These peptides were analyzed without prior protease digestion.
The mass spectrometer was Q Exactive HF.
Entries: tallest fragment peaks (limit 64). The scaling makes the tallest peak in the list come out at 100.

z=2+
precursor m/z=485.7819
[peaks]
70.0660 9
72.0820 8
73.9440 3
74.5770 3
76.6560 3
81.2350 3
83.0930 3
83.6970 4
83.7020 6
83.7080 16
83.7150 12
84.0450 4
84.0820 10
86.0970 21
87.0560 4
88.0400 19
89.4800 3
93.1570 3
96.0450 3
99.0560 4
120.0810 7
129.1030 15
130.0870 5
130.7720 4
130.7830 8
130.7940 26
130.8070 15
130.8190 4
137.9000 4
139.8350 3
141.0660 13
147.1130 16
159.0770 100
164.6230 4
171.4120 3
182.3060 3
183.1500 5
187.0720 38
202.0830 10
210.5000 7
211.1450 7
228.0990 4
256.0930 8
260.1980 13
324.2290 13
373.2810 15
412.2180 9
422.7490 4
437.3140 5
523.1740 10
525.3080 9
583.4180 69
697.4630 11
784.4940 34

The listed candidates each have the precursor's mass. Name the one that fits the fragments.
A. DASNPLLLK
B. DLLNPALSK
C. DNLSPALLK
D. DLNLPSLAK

A
Per candidate, the matched b and y ions number 7 for A, 1 for B, 3 for C and 1 for D.

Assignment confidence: 99%
Assignments: 159.0770: a2 | 583.4180: y5 | 187.0720: b2 | 784.4940: y7 | 86.0970: imm(L/I) | 88.0400: a1 | 147.1130: y1 | 129.1030: y1-H2O | 373.2810: y3 | 260.1980: y2 | 324.2290: internal PLL | 697.4630: y6 | 84.0820: imm(K-NH3) | 202.0830: internal SN | 412.2180: internal SNPL | 70.0660: imm(P) | 256.0930: b3-H2O | 211.1450: internal PL | 437.3140: internal PLLL | 183.1500: internal PL-CO | 130.0870: y1-NH3 | 87.0560: imm(N)